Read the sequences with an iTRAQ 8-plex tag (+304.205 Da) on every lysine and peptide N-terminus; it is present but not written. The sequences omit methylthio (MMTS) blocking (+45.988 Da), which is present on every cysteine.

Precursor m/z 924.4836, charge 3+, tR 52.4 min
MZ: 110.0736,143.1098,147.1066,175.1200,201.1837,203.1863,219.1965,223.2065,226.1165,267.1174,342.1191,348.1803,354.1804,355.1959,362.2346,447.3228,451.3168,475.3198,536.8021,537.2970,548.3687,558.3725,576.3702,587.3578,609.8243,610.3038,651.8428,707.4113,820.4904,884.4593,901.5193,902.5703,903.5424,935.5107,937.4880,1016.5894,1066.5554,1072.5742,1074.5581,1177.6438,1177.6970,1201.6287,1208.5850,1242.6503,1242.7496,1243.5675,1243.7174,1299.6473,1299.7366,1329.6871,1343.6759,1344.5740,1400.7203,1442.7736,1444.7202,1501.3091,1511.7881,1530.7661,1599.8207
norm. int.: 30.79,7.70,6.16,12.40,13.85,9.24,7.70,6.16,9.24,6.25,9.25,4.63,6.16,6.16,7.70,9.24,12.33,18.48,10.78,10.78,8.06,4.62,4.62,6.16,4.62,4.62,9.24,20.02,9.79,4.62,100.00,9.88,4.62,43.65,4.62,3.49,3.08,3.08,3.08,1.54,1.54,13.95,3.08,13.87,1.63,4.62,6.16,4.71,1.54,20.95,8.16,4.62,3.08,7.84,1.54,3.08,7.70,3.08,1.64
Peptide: GLTMLDHEQVTPEDPGAQFLIR
Reliability: 99%
Competing matches: -
Elemental formula: C115[13C]7H195N32[15N]O38S
Calculated monoisotopic mass: 2770.4267 Da
Share of listed intensity explained: 63%
Backbone bonds with an ion: 13 of 21
Protein's organism: Homo sapiens
Residues the ladder does not order: P12-D14, P15-I21
Fragment annotation:
ion	m/z
y8+	901.5193
b6+	935.5107
imm(H)	110.0736
b9+	1329.6871
b4+	707.4113
b2+	475.3198
b8+	1201.6287
y11+	1242.6503
y1+	175.1200
b7++	536.8021
b5+	820.4904
a2+	447.3228
y12+	1343.6759
a3+	548.3687
y13+	1442.7736
b1+	362.2346
b11-H2O+	1511.7881
internal PGAQ	354.1804
b3+	576.3702
b7+	1072.5742

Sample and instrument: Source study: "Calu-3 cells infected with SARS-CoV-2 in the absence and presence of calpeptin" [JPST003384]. The sample under study is from Homo sapiens. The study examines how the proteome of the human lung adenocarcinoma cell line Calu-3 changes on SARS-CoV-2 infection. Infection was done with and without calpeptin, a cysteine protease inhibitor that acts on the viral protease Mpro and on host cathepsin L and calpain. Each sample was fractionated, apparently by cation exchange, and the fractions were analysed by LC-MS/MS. Recorded for this sample: strain: Calu-3; material: cells. Protein cleavage by trypsin. MS instrument: TripleTOF 5600.